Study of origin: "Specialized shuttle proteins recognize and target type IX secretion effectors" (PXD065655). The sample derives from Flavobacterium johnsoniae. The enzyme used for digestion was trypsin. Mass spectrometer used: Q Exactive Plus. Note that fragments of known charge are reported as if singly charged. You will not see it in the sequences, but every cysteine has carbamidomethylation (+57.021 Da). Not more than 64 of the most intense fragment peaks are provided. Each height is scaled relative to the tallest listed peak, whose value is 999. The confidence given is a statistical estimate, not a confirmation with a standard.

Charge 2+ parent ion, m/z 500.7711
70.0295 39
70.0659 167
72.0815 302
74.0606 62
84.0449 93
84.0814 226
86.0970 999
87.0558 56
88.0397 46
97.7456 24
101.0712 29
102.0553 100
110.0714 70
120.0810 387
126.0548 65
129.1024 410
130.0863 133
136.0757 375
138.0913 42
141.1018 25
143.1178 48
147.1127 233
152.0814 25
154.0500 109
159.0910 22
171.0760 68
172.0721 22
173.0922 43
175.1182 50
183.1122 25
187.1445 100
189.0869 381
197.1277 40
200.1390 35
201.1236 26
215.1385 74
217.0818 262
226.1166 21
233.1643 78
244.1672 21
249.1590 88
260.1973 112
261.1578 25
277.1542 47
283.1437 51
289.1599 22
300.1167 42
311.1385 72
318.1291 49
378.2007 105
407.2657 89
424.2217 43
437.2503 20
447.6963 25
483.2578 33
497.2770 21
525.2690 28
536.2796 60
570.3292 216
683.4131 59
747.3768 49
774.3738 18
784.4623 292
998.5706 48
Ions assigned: 147.1127 y1, 260.1973 y2, 407.2657 y3, 570.3292 y4, 683.4131 y5, 784.4623 y6, 217.0818 b2, 318.1291 b3, 129.1024 y1-H2O, 130.0863 y1-NH3, 277.1542 y4-NH3 2+, 300.1167 b3-H2O, 189.0869 a2, 187.1445 int(TL-CO), 197.1277 int(TL-H2O), 215.1385 int(TL), 233.1643 int(FI-CO), 261.1578 int(FI), 283.1437 int(YF-CO), 311.1385 int(YF), 378.2007 int(TLY), 424.2217 int(LYF), 525.2690 int(TLYF), 74.0606 Imm-T, 84.0449 Imm-E-H2O, 84.0814 Imm-K-NH3, 86.0970 Imm-L/I, 102.0553 Imm-E, 120.0810 Imm-F, 136.0757 Imm-Y
Suggested sequence: SETLYFIK
How sure: 0.99
Lower-ranked matches: none close
Calculated monoisotopic mass: 999.5277 Da | Mass error: -0.1 ppm | Share of listed intensity explained: 75% | Backbone bonds with an ion: 6 of 7 | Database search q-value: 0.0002 | Protein: Glycosyl hydrolase family 67 N-terminus (SAMN05444388_11734, A0A1M5VFU3) | Measured neutral mass: 999.528 Da | Residues whose order the peaks leave open: S1-E2